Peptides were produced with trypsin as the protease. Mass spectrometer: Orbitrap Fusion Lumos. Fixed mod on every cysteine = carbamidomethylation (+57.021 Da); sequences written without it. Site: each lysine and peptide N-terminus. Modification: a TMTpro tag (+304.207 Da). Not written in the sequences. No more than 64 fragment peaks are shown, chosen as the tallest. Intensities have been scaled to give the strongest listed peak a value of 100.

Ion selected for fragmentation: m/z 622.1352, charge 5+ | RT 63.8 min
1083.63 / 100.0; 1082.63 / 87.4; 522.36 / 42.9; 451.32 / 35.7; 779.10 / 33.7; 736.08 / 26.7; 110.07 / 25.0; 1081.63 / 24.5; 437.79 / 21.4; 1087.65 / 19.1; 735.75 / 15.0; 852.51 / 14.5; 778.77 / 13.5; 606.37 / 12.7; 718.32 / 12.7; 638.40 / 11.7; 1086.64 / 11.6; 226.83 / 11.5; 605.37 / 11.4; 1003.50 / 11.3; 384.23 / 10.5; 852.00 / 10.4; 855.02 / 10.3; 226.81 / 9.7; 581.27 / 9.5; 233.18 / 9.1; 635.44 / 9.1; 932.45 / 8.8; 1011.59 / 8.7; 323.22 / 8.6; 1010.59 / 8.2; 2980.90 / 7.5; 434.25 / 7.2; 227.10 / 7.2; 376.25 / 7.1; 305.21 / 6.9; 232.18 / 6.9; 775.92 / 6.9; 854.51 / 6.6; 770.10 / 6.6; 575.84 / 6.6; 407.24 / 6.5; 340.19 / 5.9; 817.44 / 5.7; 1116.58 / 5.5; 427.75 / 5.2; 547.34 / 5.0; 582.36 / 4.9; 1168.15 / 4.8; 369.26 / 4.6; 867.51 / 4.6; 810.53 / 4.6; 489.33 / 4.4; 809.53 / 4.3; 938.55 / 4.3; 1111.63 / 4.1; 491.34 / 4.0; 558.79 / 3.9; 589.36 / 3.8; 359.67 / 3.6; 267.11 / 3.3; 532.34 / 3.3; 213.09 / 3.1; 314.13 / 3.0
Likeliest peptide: KHFESTPDTPEIIATIHGEGYR, 90%
Precursor error: +0.5 ppm
Bonds covered: 9 of 21
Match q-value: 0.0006
Peak annotations:
1083.63 / 100.0 = n/a; 1082.63 / 87.4 = n/a; 522.36 / 42.9 = n/a; 451.32 / 35.7 = n/a; 779.10 / 33.7 = n/a; 736.08 / 26.7 = n/a; 110.07 / 25.0 = immonium H; 1081.63 / 24.5 = n/a; 437.79 / 21.4 = b2²⁺; 1087.65 / 19.1 = n/a; 735.75 / 15.0 = n/a; 852.51 / 14.5 = n/a; 778.77 / 13.5 = n/a; 606.37 / 12.7 = n/a; 718.32 / 12.7 = y6; 638.40 / 11.7 = n/a; 1086.64 / 11.6 = n/a; 226.83 / 11.5 = n/a; 605.37 / 11.4 = n/a; 1003.50 / 11.3 = y9; 384.23 / 10.5 = b4³⁺; 852.00 / 10.4 = n/a; 855.02 / 10.3 = n/a; 226.81 / 9.7 = n/a; 581.27 / 9.5 = y5; 233.18 / 9.1 = n/a; 635.44 / 9.1 = n/a; 932.45 / 8.8 = y8; 1011.59 / 8.7 = n/a; 323.22 / 8.6 = n/a; 1010.59 / 8.2 = n/a; 2980.90 / 7.5 = n/a; 434.25 / 7.2 = n/a; 227.10 / 7.2 = n/a; 376.25 / 7.1 = n/a; 305.21 / 6.9 = whole tag; 232.18 / 6.9 = n/a; 775.92 / 6.9 = b8²⁺; 854.51 / 6.6 = n/a; 770.10 / 6.6 = n/a; 575.84 / 6.6 = b4²⁺; 407.24 / 6.5 = n/a; 340.19 / 5.9 = n/a; 817.44 / 5.7 = b9-H2O²⁺; 1116.58 / 5.5 = y10; 427.75 / 5.2 = n/a; 547.34 / 5.0 = n/a; 582.36 / 4.9 = n/a; 1168.15 / 4.8 = n/a; 369.26 / 4.6 = b1²⁺; 867.51 / 4.6 = n/a; 810.53 / 4.6 = n/a; 489.33 / 4.4 = n/a; 809.53 / 4.3 = n/a; 938.55 / 4.3 = n/a; 1111.63 / 4.1 = n/a; 491.34 / 4.0 = n/a; 558.79 / 3.9 = y10²⁺; 589.36 / 3.8 = n/a; 359.67 / 3.6 = y6²⁺; 267.11 / 3.3 = n/a; 532.34 / 3.3 = n/a; 213.09 / 3.1 = n/a; 314.13 / 3.0 = n/a